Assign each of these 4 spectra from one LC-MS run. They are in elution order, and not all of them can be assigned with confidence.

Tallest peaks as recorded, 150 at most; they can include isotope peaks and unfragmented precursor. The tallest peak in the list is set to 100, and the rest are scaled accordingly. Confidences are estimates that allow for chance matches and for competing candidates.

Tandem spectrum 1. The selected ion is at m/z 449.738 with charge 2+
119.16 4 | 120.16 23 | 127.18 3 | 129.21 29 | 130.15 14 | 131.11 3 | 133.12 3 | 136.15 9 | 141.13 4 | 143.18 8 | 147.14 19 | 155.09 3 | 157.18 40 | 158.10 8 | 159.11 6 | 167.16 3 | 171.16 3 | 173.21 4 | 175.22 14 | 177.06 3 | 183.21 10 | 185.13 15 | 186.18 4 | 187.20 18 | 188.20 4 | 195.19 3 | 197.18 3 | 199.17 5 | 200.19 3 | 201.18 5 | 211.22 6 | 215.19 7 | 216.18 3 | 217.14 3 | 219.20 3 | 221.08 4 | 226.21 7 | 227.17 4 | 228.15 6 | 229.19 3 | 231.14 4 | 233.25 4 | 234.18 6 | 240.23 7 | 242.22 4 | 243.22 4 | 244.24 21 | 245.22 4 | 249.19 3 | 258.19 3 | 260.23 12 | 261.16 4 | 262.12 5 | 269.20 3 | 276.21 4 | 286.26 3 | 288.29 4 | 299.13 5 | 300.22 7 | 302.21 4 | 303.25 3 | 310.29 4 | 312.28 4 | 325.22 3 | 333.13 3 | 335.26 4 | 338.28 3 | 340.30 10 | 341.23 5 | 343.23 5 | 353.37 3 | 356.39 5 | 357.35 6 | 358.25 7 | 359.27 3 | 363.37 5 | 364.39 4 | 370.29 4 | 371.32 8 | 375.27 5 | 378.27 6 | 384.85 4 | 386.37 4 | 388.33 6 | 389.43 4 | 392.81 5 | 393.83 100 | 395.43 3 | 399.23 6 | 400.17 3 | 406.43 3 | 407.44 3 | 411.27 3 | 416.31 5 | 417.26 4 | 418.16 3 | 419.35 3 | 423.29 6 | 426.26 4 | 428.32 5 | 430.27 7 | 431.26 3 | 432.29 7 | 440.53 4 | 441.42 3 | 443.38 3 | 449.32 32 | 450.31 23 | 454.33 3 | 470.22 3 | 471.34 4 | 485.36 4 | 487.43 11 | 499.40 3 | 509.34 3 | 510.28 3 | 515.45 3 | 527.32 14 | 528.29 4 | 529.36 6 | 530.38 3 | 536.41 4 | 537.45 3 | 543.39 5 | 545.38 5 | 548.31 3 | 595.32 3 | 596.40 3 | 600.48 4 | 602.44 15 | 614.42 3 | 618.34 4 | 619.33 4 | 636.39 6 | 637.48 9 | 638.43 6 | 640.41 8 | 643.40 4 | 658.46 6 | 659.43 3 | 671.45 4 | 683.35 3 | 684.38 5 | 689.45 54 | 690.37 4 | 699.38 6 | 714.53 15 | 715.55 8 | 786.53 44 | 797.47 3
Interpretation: unknown

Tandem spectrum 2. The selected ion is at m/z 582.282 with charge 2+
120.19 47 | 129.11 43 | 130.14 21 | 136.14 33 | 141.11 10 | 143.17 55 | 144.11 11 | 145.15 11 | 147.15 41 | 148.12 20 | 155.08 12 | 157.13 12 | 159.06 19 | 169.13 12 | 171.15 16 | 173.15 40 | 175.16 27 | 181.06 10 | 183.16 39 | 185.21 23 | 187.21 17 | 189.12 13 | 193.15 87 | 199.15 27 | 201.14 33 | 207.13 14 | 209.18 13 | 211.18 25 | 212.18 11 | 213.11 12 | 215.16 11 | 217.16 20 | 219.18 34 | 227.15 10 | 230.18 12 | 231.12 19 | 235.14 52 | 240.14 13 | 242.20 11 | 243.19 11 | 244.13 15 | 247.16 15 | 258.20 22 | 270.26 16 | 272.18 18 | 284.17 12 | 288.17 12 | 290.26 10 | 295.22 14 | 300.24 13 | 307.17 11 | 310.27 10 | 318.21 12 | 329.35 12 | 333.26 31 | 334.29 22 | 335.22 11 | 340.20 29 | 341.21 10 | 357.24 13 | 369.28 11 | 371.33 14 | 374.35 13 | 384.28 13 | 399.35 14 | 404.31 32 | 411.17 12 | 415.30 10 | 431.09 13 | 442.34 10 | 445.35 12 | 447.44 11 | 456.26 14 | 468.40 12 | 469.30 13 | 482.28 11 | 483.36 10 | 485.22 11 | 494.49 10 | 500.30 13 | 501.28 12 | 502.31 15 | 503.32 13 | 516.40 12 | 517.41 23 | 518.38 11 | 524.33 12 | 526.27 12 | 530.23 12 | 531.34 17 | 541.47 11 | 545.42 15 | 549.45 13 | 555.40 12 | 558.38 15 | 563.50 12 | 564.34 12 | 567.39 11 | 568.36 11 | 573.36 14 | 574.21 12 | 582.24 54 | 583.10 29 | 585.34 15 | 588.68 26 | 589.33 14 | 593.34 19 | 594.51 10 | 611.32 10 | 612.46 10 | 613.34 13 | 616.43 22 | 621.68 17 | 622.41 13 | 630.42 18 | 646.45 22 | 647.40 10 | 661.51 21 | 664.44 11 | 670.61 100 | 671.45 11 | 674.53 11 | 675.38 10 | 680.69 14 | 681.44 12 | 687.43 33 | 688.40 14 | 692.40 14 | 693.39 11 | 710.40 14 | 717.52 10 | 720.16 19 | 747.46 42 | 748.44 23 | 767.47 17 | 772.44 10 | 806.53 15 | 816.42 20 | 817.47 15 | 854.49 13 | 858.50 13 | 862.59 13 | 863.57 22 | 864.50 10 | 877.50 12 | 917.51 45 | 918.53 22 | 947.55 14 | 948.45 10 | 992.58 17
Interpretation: ESAETEIAWK (confidence 0.90)
Mods: none
Molecular formula: C51H78N12O19
Ion assignments:
129.11 → y1-H2O+
147.15 → y1+
159.06 → imm. W
189.12 → a2+
199.15 → b2-H2O+
217.16 → b2+
270.26 → b3-H2O+
288.17 → b3+
333.26 → y2+
404.31 → y3+
500.30 → b5-H2O+ or y4-NH3+
517.41 → y4+
573.36 → precursor-H2O++
646.45 → y5+
747.46 → y6+
748.44 → y6+ isotope
947.55 → y8+
948.45 → y8+ isotope

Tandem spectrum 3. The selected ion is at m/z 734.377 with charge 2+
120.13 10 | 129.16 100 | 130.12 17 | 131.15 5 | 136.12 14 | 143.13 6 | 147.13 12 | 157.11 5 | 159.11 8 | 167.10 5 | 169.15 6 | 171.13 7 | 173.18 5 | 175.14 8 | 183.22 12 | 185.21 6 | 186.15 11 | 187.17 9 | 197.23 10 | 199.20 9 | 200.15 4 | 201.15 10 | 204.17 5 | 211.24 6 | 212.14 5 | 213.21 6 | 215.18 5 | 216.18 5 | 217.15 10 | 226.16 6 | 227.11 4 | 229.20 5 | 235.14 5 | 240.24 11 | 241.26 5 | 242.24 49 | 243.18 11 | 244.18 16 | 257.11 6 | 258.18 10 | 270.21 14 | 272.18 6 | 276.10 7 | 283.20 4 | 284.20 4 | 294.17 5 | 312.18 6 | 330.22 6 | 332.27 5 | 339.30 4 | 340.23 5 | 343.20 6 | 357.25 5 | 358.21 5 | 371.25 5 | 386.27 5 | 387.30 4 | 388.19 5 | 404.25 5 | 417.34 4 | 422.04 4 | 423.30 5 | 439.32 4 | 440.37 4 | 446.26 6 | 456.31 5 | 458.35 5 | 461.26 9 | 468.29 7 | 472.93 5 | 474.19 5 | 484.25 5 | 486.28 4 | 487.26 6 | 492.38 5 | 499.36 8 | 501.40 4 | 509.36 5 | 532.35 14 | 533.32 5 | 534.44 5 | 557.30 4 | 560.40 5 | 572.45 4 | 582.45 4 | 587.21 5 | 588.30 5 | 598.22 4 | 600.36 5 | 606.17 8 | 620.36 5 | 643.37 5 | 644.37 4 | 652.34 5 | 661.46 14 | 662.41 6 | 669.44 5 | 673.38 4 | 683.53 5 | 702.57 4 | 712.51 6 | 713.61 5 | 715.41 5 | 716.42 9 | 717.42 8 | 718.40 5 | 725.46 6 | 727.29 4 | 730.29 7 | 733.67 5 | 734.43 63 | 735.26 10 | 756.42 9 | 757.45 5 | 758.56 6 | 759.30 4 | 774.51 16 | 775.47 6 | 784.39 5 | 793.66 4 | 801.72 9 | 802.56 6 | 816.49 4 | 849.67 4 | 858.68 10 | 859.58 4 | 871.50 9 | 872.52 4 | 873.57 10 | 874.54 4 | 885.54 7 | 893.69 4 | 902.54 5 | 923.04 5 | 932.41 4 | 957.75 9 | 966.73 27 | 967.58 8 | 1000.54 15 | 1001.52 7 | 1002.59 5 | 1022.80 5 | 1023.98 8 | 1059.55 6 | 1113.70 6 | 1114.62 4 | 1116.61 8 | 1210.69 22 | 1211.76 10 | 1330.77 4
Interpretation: KEPIEDFYTIGR (confidence 0.90)
Mods: none
Molecular formula: C67H102N16O21
Ion assignments:
120.13 → imm. F
136.12 → imm. Y
175.14 → y1+
240.24 → b2-H2O+
258.18 → b2+
440.37 → a4+
446.26 → y4+
468.29 → b4+
661.46 → y11-H2O++
756.42 → y6+
757.45 → y6+ isotope
871.50 → y7+
872.52 → y7+ isotope
1000.54 → y8+
1001.52 → y8+ isotope
1210.69 → y10+
1211.76 → y10+ isotope

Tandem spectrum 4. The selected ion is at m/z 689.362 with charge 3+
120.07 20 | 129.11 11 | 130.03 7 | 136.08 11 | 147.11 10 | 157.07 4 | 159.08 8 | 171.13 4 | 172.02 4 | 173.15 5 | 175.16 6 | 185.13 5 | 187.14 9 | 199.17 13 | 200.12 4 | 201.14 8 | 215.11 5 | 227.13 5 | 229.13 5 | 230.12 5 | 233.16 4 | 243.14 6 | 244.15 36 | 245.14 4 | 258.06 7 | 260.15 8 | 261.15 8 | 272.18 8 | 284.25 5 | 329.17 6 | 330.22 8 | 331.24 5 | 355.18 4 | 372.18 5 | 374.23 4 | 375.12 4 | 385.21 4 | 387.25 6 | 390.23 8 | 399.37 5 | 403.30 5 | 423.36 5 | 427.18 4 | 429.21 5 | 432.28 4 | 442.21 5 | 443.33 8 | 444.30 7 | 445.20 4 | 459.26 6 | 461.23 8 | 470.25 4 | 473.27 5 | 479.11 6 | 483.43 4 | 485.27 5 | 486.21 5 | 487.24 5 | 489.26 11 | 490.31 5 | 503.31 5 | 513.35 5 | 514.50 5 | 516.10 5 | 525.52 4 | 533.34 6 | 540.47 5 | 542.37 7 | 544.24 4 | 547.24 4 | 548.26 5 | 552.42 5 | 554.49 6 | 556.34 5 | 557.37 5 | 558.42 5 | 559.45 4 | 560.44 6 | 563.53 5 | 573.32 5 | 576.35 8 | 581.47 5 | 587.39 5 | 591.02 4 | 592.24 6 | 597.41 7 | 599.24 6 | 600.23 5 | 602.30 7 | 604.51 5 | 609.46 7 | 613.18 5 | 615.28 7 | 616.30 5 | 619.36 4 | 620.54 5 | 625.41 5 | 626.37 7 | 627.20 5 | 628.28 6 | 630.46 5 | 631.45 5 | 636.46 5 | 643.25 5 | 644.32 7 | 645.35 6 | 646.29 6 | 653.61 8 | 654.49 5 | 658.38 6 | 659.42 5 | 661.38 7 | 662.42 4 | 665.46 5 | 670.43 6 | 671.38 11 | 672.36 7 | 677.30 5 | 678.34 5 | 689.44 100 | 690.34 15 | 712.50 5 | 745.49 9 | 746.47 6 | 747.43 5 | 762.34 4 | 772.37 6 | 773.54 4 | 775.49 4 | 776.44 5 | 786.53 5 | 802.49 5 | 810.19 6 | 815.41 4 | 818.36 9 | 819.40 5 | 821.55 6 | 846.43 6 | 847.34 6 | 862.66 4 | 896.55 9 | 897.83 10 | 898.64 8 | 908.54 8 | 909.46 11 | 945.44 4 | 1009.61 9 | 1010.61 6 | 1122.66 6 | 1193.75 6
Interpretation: not identified

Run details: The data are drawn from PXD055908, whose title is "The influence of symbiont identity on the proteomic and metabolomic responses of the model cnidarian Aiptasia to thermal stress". Derived from Exaiptasia diaphana. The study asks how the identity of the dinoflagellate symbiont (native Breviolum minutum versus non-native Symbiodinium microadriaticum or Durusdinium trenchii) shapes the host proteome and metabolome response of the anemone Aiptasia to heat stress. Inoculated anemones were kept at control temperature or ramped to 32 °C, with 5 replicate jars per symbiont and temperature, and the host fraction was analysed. Sample details: material: host tissue fraction (symbionts removed). The proteins underwent trypsin digestion. Instrument and fragmentation method: Orbitrap Fusion Lumos, HCD. Fragments were measured at unit resolution, so match them within 0.5 m/z.